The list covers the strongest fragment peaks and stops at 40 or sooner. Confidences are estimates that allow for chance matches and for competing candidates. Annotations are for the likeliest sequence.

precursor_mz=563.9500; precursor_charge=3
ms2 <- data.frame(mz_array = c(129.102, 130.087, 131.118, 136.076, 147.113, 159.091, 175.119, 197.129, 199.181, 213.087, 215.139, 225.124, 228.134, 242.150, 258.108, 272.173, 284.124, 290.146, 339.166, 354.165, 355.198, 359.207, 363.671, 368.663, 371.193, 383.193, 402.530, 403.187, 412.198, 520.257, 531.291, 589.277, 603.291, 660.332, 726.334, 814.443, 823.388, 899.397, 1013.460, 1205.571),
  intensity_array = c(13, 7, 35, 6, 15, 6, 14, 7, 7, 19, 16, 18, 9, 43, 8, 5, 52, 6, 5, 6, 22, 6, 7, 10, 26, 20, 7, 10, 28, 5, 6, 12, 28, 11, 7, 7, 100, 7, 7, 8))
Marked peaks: y1 +R at 175.12, y2 +P at 272.17, y5 +GEM at 589.28, y6 +H at 726.33, y6++ at 363.67, y7 +P at 823.39, y7++ at 412.20, y11 at 1205.57, y11++ at 603.29, b2 +LQ at 242.15, b3 +E at 371.19, b2-NH3 at 225.12, b3-NH3 at 354.17, VP internal at 197.13, PD internal at 213.09, QE internal at 258.11, PDA internal at 284.12, PDAV internal at 383.19
Sequences that fit:
#1 LQELPDAVPHGEMPR with an M+1 precursor, probability 90%
Elemental formula: C73H117N21O23S
Theoretical neutral mass: 1687.8352 Da
Bond coverage: 8 of 14
Precursor neutral mass: 1688.828 Da (M+1 peak)
Order not shown by the fragments: L1-Q2, P5-V8, G11-M13

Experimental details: Sample origin: Homo sapiens. Recorded for this sample: material: erythroid cells differentiated from umbilical cord blood; fraction: SCX fraction 2; method: label-free, Q Exactive. Proteins were subjected to digestion with trypsin. The experiment used HCD for fragmentation.